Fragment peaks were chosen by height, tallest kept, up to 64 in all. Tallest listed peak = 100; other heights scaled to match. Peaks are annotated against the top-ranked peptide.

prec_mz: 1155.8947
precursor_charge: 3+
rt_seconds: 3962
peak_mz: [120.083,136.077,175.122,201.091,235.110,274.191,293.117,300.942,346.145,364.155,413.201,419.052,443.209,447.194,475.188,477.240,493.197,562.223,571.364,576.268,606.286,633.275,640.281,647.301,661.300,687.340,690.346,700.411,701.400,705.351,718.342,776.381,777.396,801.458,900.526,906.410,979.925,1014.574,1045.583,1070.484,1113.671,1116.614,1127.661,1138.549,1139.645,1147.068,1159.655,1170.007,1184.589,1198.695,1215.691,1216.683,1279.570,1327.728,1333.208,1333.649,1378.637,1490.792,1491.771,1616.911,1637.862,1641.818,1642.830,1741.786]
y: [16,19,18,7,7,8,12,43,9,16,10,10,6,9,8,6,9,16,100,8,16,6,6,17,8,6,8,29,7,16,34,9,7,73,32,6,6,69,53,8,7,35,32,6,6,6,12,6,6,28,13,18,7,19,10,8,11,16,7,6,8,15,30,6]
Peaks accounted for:
120.083	imm. F
136.077	imm. Y
175.122	y_1+
201.091	int(EA)
235.110	int(YA)
274.191	y_2+
293.117	int(YE)
346.145	int(SFE-H2O)
364.155	int(SFE)
413.201	b_3+
443.209	b_8-NH3++
447.194	int(PSFD)
477.240	int(YEAL)
562.223	int(PSFDD)
571.364	y_5+
576.268	b_4+
640.281	b_11++
647.301	b_5+
690.346	a_6+
700.411	y_6+
718.342	b_6+
801.458	y_7+
900.526	y_8+
979.925	b_17-NH3++
1014.574	y_9+
1127.661	y_10+
1170.007	b_20++
1198.695	y_11+
1279.570	b_11+
1327.728	y_12+
1378.637	b_12+
1490.792	y_13+
1637.862	y_14+
1741.786	b_15+
Assignment: FQHYAAPSFDDVSFESFYEALNVTEPSLVR 99%
Chemical formula: C160H225N37O50
Monoisotopic mass: 3464.6201 Da
Error: +12.2 ppm
Matched intensity: 63%
Precursor neutral mass: 3464.662 Da

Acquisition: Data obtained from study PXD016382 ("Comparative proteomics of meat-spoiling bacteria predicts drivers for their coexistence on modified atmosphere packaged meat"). Sample conditions: material: bacterial cells; medium: meat simulation medium; time: exponential growth phase. Protease used: trypsin. The instrument was Q Exactive HF-X, and the fragmentation method was HCD.